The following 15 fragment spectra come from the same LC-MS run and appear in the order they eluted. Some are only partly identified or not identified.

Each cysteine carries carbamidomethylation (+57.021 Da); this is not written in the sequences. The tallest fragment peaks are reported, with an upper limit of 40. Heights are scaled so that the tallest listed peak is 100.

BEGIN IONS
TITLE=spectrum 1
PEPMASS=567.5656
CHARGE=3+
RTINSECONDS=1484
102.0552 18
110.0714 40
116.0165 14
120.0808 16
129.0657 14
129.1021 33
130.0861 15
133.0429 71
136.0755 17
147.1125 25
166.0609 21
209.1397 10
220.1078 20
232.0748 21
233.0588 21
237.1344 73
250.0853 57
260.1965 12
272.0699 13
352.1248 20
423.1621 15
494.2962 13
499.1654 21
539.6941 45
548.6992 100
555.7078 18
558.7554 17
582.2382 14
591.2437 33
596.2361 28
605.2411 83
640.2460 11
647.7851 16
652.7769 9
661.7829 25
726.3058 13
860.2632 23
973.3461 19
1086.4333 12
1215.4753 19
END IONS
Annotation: 102.0552 [imm E]; 110.0714 [imm H]; 133.0429 [imm C(cam)]; 209.1397 [a2]; 232.0748 [y2-H2O]; 237.1344 [b2]; 250.0853 [y2]; 539.6941 [b9-H2O++]; 548.6992 [b9++]; 596.2361 [b10-H2O++]; 605.2411 [b10++]; 652.7769 [b11-H2O++]; 661.7829 [b11++]; 726.3058 [b12++]
Peptide call: VHTECCHGDLLECA 0.90
Mass error: -0.2 ppm
Protein's organism: Homo sapiens
Neutral mass: 1699.675 Da
Cleavage: one end was not made by the enzyme

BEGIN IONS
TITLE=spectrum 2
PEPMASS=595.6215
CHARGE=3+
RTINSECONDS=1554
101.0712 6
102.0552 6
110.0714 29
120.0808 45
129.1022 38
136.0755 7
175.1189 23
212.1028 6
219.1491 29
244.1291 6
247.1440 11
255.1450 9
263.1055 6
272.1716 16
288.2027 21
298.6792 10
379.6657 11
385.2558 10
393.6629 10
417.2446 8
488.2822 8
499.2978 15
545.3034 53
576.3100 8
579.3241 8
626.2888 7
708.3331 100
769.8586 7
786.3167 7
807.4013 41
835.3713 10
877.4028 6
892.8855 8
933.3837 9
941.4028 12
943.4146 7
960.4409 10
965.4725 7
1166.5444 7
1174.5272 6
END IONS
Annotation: 102.0552 [imm E]; 120.0808 [imm F]; 175.1189 [y1]; 219.1491 [a2]; 244.1291 [int. DK]; 247.1440 [b2]; 263.1055 [int. VM(diox)]; 288.2027 [y2]; 417.2446 [y3]; 488.2822 [y4]; 545.3034 [y5]; 708.3331 [y6]; 769.8586 [y14++]; 807.4013 [y7]; 877.4028 [b8]; 960.4409 [b9-H2O]; 965.4725 [y9]; 1166.5444 [y11]
Peptide call: VFDKESNGTVM(diox)GAELR 0.90
Mass error: +0.9 ppm
Protein's organism: Homo sapiens
Neutral mass: 1783.843 Da

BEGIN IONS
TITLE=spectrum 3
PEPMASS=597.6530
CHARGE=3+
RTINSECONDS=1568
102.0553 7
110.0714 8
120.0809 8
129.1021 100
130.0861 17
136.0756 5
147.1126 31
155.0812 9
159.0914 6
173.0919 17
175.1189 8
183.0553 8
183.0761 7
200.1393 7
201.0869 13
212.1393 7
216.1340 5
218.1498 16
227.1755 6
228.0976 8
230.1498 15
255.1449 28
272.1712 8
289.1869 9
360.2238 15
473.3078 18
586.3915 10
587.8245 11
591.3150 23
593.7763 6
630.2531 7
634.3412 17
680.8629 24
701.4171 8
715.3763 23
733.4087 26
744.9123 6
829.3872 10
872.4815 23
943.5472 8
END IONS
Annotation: 102.0553 [a1]; 129.1021 [y1-H2O]; 130.0861 [y1-NH3]; 147.1126 [y1]; 159.0914 [imm W]; 173.0919 [a2]; 183.0761 [b2-H2O]; 200.1393 [y2-H2O]; 201.0869 [b2]; 212.1393 [int. TK-H2O]; 216.1340 [int. SK]; 218.1498 [y2]; 227.1755 [int. II]; 230.1498 [int. TK]; 289.1869 [y3]; 360.2238 [y4]; 473.3078 [y5]; 586.3915 [y6]; 587.8245 [y12++]; 591.3150 [precursor-H2O+++]; 593.7763 [b11-H2O++]; 680.8629 [y13++]; 701.4171 [y7]; 744.9123 [y14++]; 872.4815 [y9]
Peptide call: EATKWSSKGNDIIAAAK isolated at M+1 0.99
Protein's organism: Homo sapiens
Neutral mass: 1789.937 Da (M+1 peak)

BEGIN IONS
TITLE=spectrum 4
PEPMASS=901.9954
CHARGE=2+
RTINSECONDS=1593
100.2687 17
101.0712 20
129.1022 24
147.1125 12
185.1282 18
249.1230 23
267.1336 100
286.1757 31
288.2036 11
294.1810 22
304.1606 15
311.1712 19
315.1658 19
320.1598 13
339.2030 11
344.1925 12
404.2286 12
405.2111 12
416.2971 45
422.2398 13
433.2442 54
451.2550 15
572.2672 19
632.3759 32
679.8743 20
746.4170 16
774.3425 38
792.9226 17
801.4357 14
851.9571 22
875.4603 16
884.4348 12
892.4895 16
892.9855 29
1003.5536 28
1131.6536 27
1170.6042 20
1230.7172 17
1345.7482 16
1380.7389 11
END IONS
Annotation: 101.0712 [imm Q]; 129.1022 [y1-H2O]; 147.1125 [y1]; 294.1810 [y2]; 311.1712 [b3-H2O]; 339.2030 [int. PLQ]; 404.2286 [y3-H2O]; 405.2111 [y3-NH3]; 422.2398 [y3]; 572.2672 [b5]; 632.3759 [y5]; 746.4170 [y6]; 792.9226 [y13-NH3++]; 801.4357 [y13++]; 851.9571 [y14++]; 875.4603 [y7]; 892.4895 [precursor-H2O++]; 892.9855 [precursor-NH3++]; 1003.5536 [y8]; 1131.6536 [y9]; 1170.6042 [b10]; 1230.7172 [y10]; 1345.7482 [y11]; 1380.7389 [b12]
Peptide call: VTQQDVKKENPLQFK isolated at M+1 0.99
Protein's organism: Homo sapiens
Neutral mass: 1801.976 Da (M+1 peak)

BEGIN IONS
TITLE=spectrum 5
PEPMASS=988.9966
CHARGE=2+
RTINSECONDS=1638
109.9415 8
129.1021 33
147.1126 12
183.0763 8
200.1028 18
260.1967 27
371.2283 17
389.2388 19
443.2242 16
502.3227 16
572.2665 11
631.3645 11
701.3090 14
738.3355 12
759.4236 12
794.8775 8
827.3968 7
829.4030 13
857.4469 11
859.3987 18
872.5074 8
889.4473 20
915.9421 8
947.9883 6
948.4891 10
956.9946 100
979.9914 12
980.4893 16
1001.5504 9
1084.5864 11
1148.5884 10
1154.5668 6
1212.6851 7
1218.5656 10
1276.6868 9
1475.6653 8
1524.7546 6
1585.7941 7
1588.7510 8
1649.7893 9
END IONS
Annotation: 129.1021 [y1-H2O]; 147.1126 [y1]; 183.0763 [b2-NH3]; 200.1028 [b2]; 260.1967 [y2]; 371.2283 [y3-H2O]; 389.2388 [y3]; 443.2242 [b4]; 502.3227 [y4]; 572.2665 [b5]; 631.3645 [y5]; 701.3090 [b6]; 738.3355 [b12++]; 759.4236 [y6]; 794.8775 [b13++]; 829.4030 [b7]; 857.4469 [y14-CH4SO++]; 859.3987 [b14++]; 872.5074 [y7]; 889.4473 [y14++]; 915.9421 [b15++]; 956.9946 [precursor-CH4SO++]; 979.9914 [precursor-H2O++]; 980.4893 [precursor-NH3++]; 1001.5504 [y8]; 1084.5864 [y9-CH4SO]; 1148.5884 [y9]; 1154.5668 [b10-CH4SO]; 1212.6851 [y10-CH4SO]; 1218.5656 [b10]; 1276.6868 [y10]; 1475.6653 [b12]; 1524.7546 [b13-CH4SO]; 1585.7941 [y13-CH4SO]; 1588.7510 [b13]; 1649.7893 [y13]
Peptide call: AQKDEEKM(ox)EIQEIQ(deam)LK 0.99
Mass error: +0.7 ppm
Protein's organism: Homo sapiens
Neutral mass: 1975.979 Da

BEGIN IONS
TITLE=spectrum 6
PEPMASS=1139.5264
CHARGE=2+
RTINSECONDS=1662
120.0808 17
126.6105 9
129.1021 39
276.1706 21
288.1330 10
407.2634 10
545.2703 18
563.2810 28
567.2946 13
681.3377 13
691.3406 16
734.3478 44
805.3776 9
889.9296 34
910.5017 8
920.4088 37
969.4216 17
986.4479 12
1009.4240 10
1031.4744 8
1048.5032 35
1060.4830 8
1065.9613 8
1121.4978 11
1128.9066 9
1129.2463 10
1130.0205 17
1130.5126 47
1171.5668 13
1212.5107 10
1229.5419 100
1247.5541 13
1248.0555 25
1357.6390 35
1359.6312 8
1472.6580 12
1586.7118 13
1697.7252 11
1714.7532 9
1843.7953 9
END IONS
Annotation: 120.0808 [imm F]; 129.1021 [y1-H2O]; 276.1706 [int. FK]; 288.1330 [b3-H2O]; 407.2634 [y3]; 545.2703 [b5-H2O]; 563.2810 [b5]; 567.2946 [y4]; 681.3377 [y5]; 691.3406 [b6]; 805.3776 [b7]; 920.4088 [b8]; 969.4216 [y7]; 986.4479 [y15++]; 1009.4240 [b16++]; 1031.4744 [b9-NH3]; 1048.5032 [b9]; 1065.9613 [b17++]; 1130.0205 [precursor-H2O++]; 1130.5126 [precursor-NH3++]; 1212.5107 [y9-NH3]; 1229.5419 [y9]; 1357.6390 [y10]; 1472.6580 [y11]; 1586.7118 [y12]; 1697.7252 [y13-NH3]; 1714.7532 [y13]; 1843.7953 [y14]
Peptide call: GTFKEQNDKPYCQNCFLK isolated at M+1 0.99
Protein's organism: Homo sapiens
Neutral mass: 2277.038 Da (M+1 peak)

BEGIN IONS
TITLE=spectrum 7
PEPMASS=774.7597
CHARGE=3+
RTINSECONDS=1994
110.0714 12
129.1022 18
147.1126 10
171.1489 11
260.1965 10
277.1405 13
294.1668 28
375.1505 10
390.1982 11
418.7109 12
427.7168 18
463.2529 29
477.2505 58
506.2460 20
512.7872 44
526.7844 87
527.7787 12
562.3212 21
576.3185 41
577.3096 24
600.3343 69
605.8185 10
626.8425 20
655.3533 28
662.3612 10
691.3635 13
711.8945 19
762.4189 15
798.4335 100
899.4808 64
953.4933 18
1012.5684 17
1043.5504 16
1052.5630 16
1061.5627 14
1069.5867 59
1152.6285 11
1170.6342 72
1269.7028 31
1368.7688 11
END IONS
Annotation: 110.0714 [imm H]; 129.1022 [y1-H2O]; 147.1126 [y1]; 277.1405 [b2-NH3]; 294.1668 [b2]; 390.1982 [y4]; 418.7109 [b7-H2O++]; 427.7168 [b7++]; 477.2505 [b8++]; 506.2460 [b4]; 526.7844 [b9++]; 576.3185 [b10++]; 577.3096 [y12-NH3++]; 600.3343 [y6]; 626.8425 [b11++]; 655.3533 [b12++]; 691.3635 [b6]; 711.8945 [b13++]; 762.4189 [b14++]; 798.4335 [y8]; 899.4808 [y9]; 953.4933 [b8]; 1012.5684 [y10]; 1052.5630 [b9]; 1069.5867 [y11]; 1152.6285 [y12-H2O]; 1170.6342 [y12]; 1269.7028 [y13]; 1368.7688 [y14]
Peptide call: HRPDGKYVVVTGITPTPLGEGK isolated at M+1 0.99
Protein's organism: Homo sapiens
Neutral mass: 2321.257 Da (M+1 peak)

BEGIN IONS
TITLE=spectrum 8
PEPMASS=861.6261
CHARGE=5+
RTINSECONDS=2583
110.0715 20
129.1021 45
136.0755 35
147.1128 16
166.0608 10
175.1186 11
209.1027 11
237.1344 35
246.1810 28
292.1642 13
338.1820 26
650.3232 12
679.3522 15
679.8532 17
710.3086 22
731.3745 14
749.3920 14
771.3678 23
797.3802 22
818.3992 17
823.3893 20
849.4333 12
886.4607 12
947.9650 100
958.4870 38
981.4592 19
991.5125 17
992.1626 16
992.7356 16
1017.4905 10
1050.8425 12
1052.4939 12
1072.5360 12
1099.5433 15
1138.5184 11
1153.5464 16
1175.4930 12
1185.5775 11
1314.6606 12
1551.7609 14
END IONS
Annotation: 110.0715 [imm H]; 129.1021 [y1-H2O]; 136.0755 [imm Y]; 147.1128 [y1]; 237.1344 [b2]; 246.1810 [y2]; 338.1820 [b3]; 650.3232 [b7]; 749.3920 [b8]; 886.4607 [y23+++]; 958.4870 [y25+++]; 991.5125 [y26+++]
Peptide call: VHTPSGAVEECYVSELDSDKHTIRFIPHENGVHSIDVK isolated at M+2 0.55
Neutral mass: 4303.094 Da (M+2 peak)

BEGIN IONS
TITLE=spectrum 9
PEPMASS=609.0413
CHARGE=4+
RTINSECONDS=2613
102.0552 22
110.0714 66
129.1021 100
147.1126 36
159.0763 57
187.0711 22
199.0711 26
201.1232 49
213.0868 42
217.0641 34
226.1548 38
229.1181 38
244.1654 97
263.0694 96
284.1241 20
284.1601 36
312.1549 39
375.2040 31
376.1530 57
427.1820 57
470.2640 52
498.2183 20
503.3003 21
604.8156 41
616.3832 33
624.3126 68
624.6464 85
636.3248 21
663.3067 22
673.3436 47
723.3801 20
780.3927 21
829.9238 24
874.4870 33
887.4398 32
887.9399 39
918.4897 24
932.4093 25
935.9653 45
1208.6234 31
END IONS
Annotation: 110.0714 [imm H]; 129.1021 [y1-H2O]; 147.1126 [y1]; 159.0763 [int. DA-CO]; 187.0711 [int. DA]; 199.0711 [b2-CH4SO]; 201.1232 [int. DI-CO]; 213.0868 [int. PD]; 226.1548 [y2-H2O]; 229.1181 [int. DI]; 244.1654 [y2]; 263.0694 [b2]; 284.1241 [int. DAP]; 312.1549 [b3-CH4SO]; 375.2040 [y3]; 376.1530 [b3]; 427.1820 [b4-CH4SO]; 470.2640 [y7++]; 498.2183 [b5-CH4SO]; 503.3003 [y4]; 604.8156 [y10++]; 616.3832 [y5]; 624.3126 [y16+++]; 624.6464 [y16+++ isotope]; 663.3067 [int. PDVDVH]; 673.3436 [y11++]; 780.3927 [y13++]; 829.9238 [y14++]; 887.4398 [y15++]; 887.9399 [y15++ isotope]; 935.9653 [y16++]; 1208.6234 [y10]
Peptide call: M(ox)DIDAPDVDVHGPDWHLKMPK isolated at M+1 0.99
Protein's organism: Homo sapiens
Neutral mass: 2432.136 Da (M+1 peak)

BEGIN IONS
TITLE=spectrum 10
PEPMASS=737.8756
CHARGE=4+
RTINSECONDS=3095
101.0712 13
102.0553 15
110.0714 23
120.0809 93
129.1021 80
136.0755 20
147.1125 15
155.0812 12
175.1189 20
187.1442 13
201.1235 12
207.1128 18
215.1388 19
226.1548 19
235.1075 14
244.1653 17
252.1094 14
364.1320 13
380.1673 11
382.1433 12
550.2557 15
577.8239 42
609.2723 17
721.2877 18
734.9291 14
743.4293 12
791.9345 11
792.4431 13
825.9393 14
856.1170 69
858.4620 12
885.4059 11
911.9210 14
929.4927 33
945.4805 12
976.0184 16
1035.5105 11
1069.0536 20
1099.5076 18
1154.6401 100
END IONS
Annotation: 102.0553 [imm E]; 120.0809 [imm F]; 129.1021 [y1-H2O]; 147.1125 [y1]; 155.0812 [int. PG]; 187.1442 [int. TL-CO]; 201.1235 [int. VT]; 207.1128 [a2]; 215.1388 [int. TL]; 226.1548 [y2-H2O]; 235.1075 [b2]; 244.1653 [y2]; 364.1320 [b3-H2O]; 382.1433 [b3]; 577.8239 [y11++]; 743.4293 [y7]; 791.9345 [y15++]; 792.4431 [y15++ isotope]; 856.1170 [y25+++]; 858.4620 [y8]; 929.4927 [y9]; 976.0184 [y19++]; 1069.0536 [y21++]; 1154.6401 [y11]
Peptide call: FSM(ox)PGFKGEGPDVDVTLPKADIEISGPK isolated at M+1 0.90
Protein's organism: Homo sapiens
Neutral mass: 2947.473 Da (M+1 peak)

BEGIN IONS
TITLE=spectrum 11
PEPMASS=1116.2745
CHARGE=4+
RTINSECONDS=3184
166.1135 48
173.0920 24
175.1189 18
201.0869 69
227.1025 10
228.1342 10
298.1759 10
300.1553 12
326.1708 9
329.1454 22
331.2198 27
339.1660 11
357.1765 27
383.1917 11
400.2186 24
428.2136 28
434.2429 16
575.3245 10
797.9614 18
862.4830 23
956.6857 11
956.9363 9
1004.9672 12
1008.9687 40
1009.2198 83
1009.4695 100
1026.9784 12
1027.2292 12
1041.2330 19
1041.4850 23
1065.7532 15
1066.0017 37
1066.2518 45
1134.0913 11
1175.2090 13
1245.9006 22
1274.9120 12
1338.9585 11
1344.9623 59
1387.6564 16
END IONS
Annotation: 166.1135 [y2++]; 173.0920 [a2]; 175.1189 [y1]; 201.0869 [b2]; 227.1025 [int. EP]; 228.1342 [int. VGA]; 298.1759 [int. PLS]; 300.1553 [b3]; 326.1708 [int. PLD]; 331.2198 [y2]; 339.1660 [b4-H2O]; 357.1765 [b4]; 400.2186 [a5]; 428.2136 [b5]; 434.2429 [y7++]; 575.3245 [y14+++]; 797.9614 [y13++]; 862.4830 [y14++]; 1065.7532 [y37++++]; 1066.0017 [y37++++ isotope]; 1066.2518 [y37++++ 2nd isotope]; 1134.0913 [y19++]; 1175.2090 [y29+++]; 1245.9006 [y31+++]; 1274.9120 [y32+++]; 1344.9623 [y34+++]
Peptide call: AEVGAPLSPDHSEEEEEEEEGLEEDEPRFTIIPNPLDRR isolated at M+2 0.90
Protein's organism: Homo sapiens
Neutral mass: 4461.069 Da (M+2 peak)

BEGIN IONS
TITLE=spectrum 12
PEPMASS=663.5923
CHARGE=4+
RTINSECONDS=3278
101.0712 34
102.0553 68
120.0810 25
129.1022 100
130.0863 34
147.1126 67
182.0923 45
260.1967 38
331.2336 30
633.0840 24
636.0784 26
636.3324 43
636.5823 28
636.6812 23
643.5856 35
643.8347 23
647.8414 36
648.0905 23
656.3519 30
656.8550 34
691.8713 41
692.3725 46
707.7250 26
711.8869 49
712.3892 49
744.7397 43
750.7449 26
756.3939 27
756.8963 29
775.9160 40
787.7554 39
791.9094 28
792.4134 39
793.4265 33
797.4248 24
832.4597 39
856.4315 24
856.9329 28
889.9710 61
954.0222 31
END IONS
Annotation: 101.0712 [imm Q]; 102.0553 [imm E]; 129.1022 [y1-H2O]; 130.0863 [y1-NH3]; 147.1126 [y1]; 260.1967 [y2]; 331.2336 [y3]; 707.7250 [y18+++]; 711.8869 [y12++]; 712.3892 [y12++ isotope]; 775.9160 [y13++]; 793.4265 [y20+++]; 832.4597 [y14++]; 889.9710 [y15++]; 954.0222 [y16++]
Peptide call: (fo)-NMEQTIKDLQHRLDEAEQIALK 0.30
Neutral mass: 2650.340 Da

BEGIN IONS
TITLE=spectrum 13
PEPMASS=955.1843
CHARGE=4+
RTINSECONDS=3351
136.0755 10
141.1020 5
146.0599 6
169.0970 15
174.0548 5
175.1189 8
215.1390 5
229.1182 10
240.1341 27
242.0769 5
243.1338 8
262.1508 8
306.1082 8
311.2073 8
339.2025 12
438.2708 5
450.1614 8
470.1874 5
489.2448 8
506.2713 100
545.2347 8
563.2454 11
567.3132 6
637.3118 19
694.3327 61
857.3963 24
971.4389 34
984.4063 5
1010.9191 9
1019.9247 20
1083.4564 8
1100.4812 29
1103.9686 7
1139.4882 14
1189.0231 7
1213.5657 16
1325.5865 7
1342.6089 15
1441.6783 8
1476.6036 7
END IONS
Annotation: 136.0755 [imm Y]; 141.1020 [int. AP-CO]; 169.0970 [int. AP]; 175.1189 [y1]; 215.1390 [int. EL-CO]; 229.1182 [int. VE]; 240.1341 [int. APA]; 242.0769 [b3-H2O]; 243.1338 [int. EL]; 262.1508 [y2]; 306.1082 [int. DW(kyn)]; 339.2025 [int. PAAV]; 438.2708 [int. PAAVV]; 450.1614 [b4]; 489.2448 [y4-NH3]; 506.2713 [y4]; 545.2347 [b5-H2O]; 563.2454 [b5]; 567.3132 [int. PAAVVE]; 637.3118 [y5]; 694.3327 [y6]; 857.3963 [y7]; 971.4389 [y8]; 984.4063 [b17++]; 1010.9191 [b18-H2O++]; 1019.9247 [b18++]; 1083.4564 [y9-NH3]; 1100.4812 [y9]; 1103.9686 [b20++]; 1139.4882 [b21++]; 1189.0231 [b22++]; 1213.5657 [y10]; 1325.5865 [y11-NH3]; 1342.6089 [y11]; 1441.6783 [y12]
Peptide call: GSDW(kyn)LGDQDAIHYM(ox)TEQAPAAVVELENYGMPFSR 0.85
Mass error: +1.2 ppm
Protein's organism: Homo sapiens
Neutral mass: 3816.708 Da

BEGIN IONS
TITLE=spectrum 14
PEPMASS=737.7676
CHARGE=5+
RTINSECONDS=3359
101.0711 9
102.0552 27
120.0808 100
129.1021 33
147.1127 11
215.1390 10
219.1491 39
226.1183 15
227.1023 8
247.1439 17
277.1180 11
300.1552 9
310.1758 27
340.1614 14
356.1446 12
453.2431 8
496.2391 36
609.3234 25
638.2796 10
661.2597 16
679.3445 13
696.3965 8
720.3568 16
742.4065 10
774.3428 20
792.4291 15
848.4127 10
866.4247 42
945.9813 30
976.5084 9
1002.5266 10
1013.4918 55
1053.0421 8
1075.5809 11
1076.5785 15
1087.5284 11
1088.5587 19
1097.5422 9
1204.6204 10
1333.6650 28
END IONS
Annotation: 101.0711 [imm Q]; 102.0552 [imm E]; 120.0808 [imm F]; 129.1021 [y1-H2O]; 147.1127 [y1]; 219.1491 [a2]; 226.1183 [int. PQ]; 227.1023 [int. EP]; 247.1439 [b2]; 277.1180 [int. EF]; 300.1552 [int. LGE]; 310.1758 [y2]; 356.1446 [int. EEP]; 496.2391 [y4]; 609.3234 [y5]; 638.2796 [b5]; 720.3568 [y6-NH3]; 848.4127 [y7-H2O]; 866.4247 [y7]; 976.5084 [b8]; 1013.4918 [y8]; 1075.5809 [b9]; 1204.6204 [b10]; 1333.6650 [b11]
Peptide call: VFDEFKPLVEEPQN(deam)LIKQNCELFEQLGEYK 0.25; else VFDEFKPLVEEPQNLIKQN(deam)CELFEQLGEYK 0.25; else VFDEFKPLVEEPQNLIKQ(deam)NCELFEQLGEYK 0.15; else VFDEFKPLVEEPQ(deam)NLIKQNCELFEQLGEYK 0.15
Too few site-determining ions to place the modification firmly.
Protein's organism: Homo sapiens
Neutral mass: 3683.802 Da

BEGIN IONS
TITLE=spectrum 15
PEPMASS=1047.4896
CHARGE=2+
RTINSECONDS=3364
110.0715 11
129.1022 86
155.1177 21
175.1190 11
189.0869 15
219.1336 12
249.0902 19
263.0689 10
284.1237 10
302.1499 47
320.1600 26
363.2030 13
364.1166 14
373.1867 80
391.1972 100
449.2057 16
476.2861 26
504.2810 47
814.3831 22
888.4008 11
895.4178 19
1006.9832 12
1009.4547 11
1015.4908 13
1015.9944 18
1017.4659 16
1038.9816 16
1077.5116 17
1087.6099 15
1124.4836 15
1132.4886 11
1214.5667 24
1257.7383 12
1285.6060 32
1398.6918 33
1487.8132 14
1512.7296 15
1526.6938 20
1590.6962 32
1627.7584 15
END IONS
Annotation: 110.0715 [imm H]; 189.0869 [int. TS]; 219.1336 [y2]; 249.0902 [int. M(ox)T]; 263.0689 [int. DM(ox)]; 302.1499 [b2-H2O]; 320.1600 [b2]; 363.2030 [a3]; 364.1166 [int. DM(ox)T]; 373.1867 [b3-H2O]; 391.1972 [b3]; 449.2057 [y4-H2O]; 476.2861 [a4]; 504.2810 [b4]; 814.3831 [b14++]; 1015.4908 [precursor-CH4SO++]; 1015.9944 [precursor-CH4SO++ isotope]; 1017.4659 [y9]; 1038.9816 [precursor-NH3++]; 1077.5116 [b9]; 1132.4886 [y10]; 1214.5667 [b10]; 1285.6060 [b11]; 1398.6918 [b12]; 1512.7296 [b13]; 1526.6938 [y14-CH4SO]; 1590.6962 [y14]; 1627.7584 [b14]
Peptide call: (fo)-YKAISEELDHALNDM(ox)TSI 0.90
Mass error: +1.1 ppm
Neutral mass: 2092.965 Da

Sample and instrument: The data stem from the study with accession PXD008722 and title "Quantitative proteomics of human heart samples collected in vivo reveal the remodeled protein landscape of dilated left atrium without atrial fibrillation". In terms of species, the sample is from Homo sapiens. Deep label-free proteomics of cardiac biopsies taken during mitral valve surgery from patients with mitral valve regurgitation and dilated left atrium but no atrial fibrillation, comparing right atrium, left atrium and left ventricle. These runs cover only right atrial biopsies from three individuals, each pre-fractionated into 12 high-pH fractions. Experimental condition: material: right atrium biopsy; clinical group: mitral valve regurgitation; fraction: 2. Protease for the digest: trypsin. The spectra come from Q Exactive, and fragmentation was by HCD.